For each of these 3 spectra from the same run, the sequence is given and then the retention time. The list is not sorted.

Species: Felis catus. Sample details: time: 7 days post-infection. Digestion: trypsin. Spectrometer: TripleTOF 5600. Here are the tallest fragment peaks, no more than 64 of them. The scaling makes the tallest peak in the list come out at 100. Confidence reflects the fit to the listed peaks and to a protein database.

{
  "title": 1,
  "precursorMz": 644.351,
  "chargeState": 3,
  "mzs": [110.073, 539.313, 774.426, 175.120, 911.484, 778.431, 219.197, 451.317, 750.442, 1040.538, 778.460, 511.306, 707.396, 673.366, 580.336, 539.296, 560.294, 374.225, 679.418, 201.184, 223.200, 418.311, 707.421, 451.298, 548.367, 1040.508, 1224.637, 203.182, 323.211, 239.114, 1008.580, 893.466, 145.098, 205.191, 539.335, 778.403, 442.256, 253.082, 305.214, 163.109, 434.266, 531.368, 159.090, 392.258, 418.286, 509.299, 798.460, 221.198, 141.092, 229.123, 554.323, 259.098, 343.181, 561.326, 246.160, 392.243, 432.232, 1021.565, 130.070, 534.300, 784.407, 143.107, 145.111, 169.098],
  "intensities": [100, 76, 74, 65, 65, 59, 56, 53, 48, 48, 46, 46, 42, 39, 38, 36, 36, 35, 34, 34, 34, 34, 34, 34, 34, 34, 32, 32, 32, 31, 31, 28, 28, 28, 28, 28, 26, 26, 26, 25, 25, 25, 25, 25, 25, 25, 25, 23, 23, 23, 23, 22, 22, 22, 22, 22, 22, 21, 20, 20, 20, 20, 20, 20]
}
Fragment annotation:
y(1) +R 175.120
y(2) +A 246.160
y(3) +W 432.232
y(4) +Q 560.294
y(5) +I 673.366
y(6) +T 774.426
y(7) +H 911.484
y(8) +E 1040.538
y(10) +AI 1224.637
b(1) +(+304.21)-S 392.243
b(2) +F 539.313
b(4) +PA 707.396
b(5) +A 778.431
y(7)-H2O 893.466
a(5) 750.442
imm H 110.073
imm W 159.090
intact tag 305.214
Sequences that fit:
1. (+304.21)-SFPAAIEHTIQWAR (prob. 99%)
Recorded at 43.6 min

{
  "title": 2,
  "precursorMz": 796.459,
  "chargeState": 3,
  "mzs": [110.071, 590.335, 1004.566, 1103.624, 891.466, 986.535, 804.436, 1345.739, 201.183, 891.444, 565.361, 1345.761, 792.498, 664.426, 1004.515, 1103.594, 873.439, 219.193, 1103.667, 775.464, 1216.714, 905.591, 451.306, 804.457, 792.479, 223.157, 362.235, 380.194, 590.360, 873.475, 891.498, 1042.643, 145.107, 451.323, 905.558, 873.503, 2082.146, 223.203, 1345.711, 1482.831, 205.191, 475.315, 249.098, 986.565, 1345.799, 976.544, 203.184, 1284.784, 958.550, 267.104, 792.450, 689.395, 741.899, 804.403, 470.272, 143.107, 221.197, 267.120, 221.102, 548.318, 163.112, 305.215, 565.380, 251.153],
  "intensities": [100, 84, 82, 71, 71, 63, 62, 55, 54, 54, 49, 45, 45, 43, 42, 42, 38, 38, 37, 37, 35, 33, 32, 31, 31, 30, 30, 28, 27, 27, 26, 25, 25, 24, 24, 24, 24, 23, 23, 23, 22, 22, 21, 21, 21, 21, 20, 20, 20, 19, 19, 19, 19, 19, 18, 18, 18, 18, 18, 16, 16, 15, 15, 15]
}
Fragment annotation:
y(1) +K(+304.21) 451.323
y(2) +N 565.361
y(3) +V 664.426
y(4) +Q 792.479
y(5) +I 905.558
y(6) +H 1042.643
b(1) +(+304.21)-G 362.235
b(2) +L 475.315
b(3) +D 590.335
b(5) +VD 804.436
b(6) +S 891.466
b(7) +L 1004.566
b(8) +V 1103.624
b(9) +I 1216.714
b(10) +E 1345.761
b(11) +H 1482.831
b(11)++ 741.899
y(4)-NH3 775.464
b(6)-H2O 873.475
b(7)-H2O 986.535
internal-IEH 380.194
imm H 110.071
intact tag 305.215
Sequences that fit:
1. (+304.21)-GLDVDSLVIEHIQVNK(+304.21) (prob. 99%)
Recorded at 42.3 min

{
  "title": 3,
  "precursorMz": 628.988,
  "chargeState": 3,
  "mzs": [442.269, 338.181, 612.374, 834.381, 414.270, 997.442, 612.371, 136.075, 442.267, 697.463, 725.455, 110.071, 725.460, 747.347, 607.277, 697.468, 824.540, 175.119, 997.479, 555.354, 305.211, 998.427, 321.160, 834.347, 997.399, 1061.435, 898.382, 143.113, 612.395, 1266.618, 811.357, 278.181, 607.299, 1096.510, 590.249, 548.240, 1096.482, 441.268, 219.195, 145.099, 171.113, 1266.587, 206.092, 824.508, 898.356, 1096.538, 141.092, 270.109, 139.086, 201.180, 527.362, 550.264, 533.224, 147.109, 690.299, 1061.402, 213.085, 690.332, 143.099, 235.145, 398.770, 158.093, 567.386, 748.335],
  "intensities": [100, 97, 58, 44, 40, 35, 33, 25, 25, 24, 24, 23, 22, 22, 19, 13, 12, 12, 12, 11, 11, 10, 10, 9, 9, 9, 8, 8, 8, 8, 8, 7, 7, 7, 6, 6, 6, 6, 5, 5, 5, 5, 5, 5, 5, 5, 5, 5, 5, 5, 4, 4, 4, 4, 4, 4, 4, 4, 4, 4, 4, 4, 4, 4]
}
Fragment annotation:
y(1) +R 175.119
y(2) +Y 338.181
y(4) +PD 550.264
y(5) +G 607.277
y(8) +SGM(+15.99) 898.382
y(9) +Y 1061.435
b(1) +(+304.21)-H 442.269
b(2) +I 555.354
b(2)++ 278.181
b(3) +G 612.374
b(4) +L 725.460
b(5) +V 824.540
y(1)-NH3 158.093
y(2)-NH3 321.160
y(5)-NH3 590.249
y(7)-CH4SO 747.347
y(9)-CH4SO 997.442
y(10)-CH4SO 1096.510
y(12)-CH4SO 1266.618
a(1) 414.270
a(2) 527.362
a(4) 697.463
internal-IG 171.113
internal-PD 213.085
internal-GPD 270.109
imm H 110.071
imm Y 136.075
intact tag 305.211
Sequences that fit:
1. (+304.21)-HIGLVYSGM(+15.99)GPDYR (prob. 99%)
Recorded at 28.1 min